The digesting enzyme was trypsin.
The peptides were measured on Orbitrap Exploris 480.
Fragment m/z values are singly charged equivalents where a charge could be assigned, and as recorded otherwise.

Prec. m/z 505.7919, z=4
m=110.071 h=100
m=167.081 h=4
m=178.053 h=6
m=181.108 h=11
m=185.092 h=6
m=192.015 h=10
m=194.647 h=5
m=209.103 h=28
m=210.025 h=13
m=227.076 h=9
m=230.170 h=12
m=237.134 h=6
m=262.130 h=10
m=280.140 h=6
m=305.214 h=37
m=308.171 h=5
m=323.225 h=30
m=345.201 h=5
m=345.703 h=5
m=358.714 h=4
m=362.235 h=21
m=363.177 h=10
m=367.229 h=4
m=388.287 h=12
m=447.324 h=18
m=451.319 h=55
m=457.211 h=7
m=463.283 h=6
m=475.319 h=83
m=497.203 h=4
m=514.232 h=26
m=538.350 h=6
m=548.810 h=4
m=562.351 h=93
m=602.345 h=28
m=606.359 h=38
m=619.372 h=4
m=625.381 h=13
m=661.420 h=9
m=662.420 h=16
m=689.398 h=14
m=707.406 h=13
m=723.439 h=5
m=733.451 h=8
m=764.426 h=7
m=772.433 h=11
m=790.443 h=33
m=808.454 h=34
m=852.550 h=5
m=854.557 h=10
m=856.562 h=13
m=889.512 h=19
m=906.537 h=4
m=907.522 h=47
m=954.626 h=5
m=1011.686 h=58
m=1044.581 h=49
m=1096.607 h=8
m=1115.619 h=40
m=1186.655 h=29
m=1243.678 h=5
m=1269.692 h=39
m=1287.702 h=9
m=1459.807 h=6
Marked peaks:
451.319 y_1 +K(+304.21)
662.420 y_3 +T(-18.01)Q
733.451 y_4 +A
367.229 y_4 2+
362.235 b_1 +(+304.21)-G
475.319 b_2 +L
606.359 b_3 +M
707.406 b_4 +T
808.454 b_5 +T
907.522 b_6 +V
1044.581 b_7 +H
1115.619 b_8 +A
1186.655 b_9 +A
1287.702 b_10 +T
562.351 y_2-NH3
358.714 y_4-NH3 2+
1096.607 y_8-NH3
548.810 y_8-NH3 2+
689.398 b_4-H2O
790.443 b_5-H2O
889.512 b_6-H2O
1269.692 b_10-H2O
447.324 a_2
181.108 internal HA-CO
209.103 internal HA
237.134 internal VH
280.140 internal HAA
308.171 internal VHA
110.071 immonium H
305.214 whole tag
Peptide matches:
1. (+304.21)-GLMTTVHAATAT(-18.01)QK(+304.21) (0.90)
Theoretical neutral mass: 2019.1432 Da
Error: -2.3 ppm
Share of listed intensity explained: 70%
Cleavages seen: 12 of 13
Neutral mass: 2019.138 Da
Stretches of unproven order: T12-Q13